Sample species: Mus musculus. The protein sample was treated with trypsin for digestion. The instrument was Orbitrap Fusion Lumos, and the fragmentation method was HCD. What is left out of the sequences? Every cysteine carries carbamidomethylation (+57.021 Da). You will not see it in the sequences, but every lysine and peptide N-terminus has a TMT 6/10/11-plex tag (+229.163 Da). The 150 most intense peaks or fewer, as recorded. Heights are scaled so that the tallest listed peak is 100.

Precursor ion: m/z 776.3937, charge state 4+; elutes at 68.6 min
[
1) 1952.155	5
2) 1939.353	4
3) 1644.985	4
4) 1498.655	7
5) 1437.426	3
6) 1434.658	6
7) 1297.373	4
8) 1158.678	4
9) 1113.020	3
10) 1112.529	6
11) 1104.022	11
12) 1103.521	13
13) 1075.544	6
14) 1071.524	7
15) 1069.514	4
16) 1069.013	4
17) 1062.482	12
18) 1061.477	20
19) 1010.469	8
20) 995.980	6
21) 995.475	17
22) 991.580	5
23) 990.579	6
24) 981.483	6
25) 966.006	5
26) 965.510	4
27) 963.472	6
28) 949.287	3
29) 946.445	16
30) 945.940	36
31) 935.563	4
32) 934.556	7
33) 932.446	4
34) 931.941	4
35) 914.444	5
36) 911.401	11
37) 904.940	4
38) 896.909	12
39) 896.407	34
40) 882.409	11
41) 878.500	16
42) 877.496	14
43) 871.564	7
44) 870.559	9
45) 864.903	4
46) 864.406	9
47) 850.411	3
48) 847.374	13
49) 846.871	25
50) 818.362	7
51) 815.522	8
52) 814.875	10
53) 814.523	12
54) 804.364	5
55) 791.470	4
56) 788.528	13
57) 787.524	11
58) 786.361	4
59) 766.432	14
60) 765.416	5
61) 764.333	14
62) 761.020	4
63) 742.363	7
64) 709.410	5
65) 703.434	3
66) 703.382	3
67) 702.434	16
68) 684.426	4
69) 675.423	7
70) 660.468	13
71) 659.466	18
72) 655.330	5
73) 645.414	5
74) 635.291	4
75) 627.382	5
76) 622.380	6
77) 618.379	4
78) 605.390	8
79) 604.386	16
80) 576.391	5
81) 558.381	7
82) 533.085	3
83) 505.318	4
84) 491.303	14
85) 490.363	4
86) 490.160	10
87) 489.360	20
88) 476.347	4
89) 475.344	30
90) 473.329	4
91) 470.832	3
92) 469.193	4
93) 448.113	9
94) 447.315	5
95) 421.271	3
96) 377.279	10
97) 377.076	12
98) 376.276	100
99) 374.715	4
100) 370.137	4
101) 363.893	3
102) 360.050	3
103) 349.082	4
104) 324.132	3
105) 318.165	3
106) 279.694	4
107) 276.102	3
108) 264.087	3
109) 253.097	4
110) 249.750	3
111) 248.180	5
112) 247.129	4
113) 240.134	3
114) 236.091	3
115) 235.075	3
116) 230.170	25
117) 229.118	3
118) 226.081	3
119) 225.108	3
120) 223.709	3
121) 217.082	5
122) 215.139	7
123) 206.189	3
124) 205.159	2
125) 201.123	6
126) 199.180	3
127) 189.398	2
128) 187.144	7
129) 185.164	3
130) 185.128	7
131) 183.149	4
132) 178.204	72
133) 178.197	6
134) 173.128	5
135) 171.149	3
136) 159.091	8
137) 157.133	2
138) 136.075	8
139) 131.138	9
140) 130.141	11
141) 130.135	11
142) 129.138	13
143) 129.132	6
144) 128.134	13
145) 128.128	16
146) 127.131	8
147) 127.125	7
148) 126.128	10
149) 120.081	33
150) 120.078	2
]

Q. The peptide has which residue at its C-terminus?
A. K (lysine).

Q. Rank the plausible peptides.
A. EM(ox)EEFVQSSGEHGVVVFSLGSM(ox)VK (99%)

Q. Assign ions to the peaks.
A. y(1) at 376.276, y(2) at 475.344, y(3) at 622.380, y(4) at 709.410, y(5) at 766.432, b(3) at 635.291, b(4) at 764.333, b(5) at 911.401, b(6) at 1010.469, b(11) at 1498.655, b(12)²⁺ at 818.362, b(13)²⁺ at 846.871, b(14)²⁺ at 896.407, b(15)²⁺ at 945.940, b(16)²⁺ at 995.475, b(17)²⁺ at 1069.013, b(18)²⁺ at 1112.529, y(3)-CH4SO at 558.381, y(4)-CH4SO at 645.414, y(5)-CH4SO at 702.434, y(5)-H2O²⁺ at 374.715, y(6)-CH4SO at 815.522, b(11)-CH4SO at 1434.658, b(18)-H2O²⁺ at 1103.521, internal GEH at 324.132, imm. F at 120.081, whole tag at 230.170, tag reporter at 126.128, tag reporter at 127.125, tag reporter at 127.131, tag reporter at 128.128, tag reporter at 128.134, tag reporter at 129.132, tag reporter at 129.138, tag reporter at 130.135, tag reporter at 130.141, tag reporter at 131.138, y(1) iso1 at 377.279, y(2) iso1 at 476.347, y(5)-CH4SO iso1 at 703.434, b(13)²⁺ iso1 at 847.374, b(14)²⁺ iso1 at 896.909, b(15)²⁺ iso1 at 946.445, b(16)²⁺ iso1 at 995.980, b(17)²⁺ iso1 at 1069.514, b(18)-H2O²⁺ iso1 at 1104.022

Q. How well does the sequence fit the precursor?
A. Theory gives m/z 776.3937; the error is then +0.1 ppm.

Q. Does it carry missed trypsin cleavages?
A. None were missed.

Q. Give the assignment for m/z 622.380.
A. m/z 622.380 is y(3): the last 3 residues (MVK), charge 1+.

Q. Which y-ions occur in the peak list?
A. y1, y2, y3, y4 and y5.